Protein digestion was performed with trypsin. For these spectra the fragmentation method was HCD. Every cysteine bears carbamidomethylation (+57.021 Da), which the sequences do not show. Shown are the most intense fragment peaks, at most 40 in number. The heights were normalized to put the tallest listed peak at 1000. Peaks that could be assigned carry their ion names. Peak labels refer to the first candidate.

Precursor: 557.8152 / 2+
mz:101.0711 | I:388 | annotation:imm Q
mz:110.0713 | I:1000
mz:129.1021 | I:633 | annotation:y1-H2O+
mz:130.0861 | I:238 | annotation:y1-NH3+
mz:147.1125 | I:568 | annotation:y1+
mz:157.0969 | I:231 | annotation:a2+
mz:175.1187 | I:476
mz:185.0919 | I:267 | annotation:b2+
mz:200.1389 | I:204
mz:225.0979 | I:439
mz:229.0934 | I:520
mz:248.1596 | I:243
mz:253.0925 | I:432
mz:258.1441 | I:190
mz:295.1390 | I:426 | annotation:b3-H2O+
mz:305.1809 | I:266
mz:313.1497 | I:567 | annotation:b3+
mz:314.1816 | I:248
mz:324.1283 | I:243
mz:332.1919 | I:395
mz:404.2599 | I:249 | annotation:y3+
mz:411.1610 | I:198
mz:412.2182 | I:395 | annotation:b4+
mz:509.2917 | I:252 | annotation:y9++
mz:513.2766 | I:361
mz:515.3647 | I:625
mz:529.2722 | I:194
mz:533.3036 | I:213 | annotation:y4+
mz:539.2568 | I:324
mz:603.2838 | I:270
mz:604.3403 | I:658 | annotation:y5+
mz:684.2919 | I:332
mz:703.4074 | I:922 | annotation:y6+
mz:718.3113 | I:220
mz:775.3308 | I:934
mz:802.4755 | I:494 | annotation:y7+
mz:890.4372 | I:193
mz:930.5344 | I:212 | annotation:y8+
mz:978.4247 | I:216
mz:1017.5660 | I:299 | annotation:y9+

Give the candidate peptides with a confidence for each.
#1 PSQVVAETRK [confident]

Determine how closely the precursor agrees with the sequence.
The m/z should be 557.8144 in theory, so the error is +1.5 ppm.